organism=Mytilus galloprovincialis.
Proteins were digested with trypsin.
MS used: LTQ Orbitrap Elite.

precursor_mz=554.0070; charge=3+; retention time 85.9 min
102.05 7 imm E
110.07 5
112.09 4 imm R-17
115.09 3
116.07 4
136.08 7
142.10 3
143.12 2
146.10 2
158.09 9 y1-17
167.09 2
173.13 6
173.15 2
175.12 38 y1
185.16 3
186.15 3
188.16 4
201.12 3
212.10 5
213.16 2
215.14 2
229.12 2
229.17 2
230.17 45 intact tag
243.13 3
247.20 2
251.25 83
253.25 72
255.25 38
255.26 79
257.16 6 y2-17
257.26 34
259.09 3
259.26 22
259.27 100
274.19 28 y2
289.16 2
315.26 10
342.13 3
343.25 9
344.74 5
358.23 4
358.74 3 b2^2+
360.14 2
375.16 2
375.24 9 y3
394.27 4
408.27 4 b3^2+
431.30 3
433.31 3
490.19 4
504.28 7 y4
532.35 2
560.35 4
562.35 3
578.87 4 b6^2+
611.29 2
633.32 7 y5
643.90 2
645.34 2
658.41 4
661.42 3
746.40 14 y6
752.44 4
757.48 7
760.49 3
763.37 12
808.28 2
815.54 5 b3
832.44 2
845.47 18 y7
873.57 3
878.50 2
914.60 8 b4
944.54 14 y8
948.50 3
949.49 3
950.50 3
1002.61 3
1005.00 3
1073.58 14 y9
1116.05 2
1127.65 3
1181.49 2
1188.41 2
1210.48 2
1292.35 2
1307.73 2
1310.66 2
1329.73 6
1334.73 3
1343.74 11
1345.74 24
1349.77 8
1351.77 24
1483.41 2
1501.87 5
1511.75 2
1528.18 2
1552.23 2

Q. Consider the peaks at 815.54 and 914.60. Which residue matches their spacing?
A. Difference 99.06, in line with valine (V) (residue mass 99.07).

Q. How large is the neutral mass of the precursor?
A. Subtract 1.00728 from the m/z and multiply the result by 3: 1658.999 Da.

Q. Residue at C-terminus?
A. Arginine, symbol R.

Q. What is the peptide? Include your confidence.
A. [+229.1629]-K[+229.1629]EVVIEETVR
Posterior probability: 99%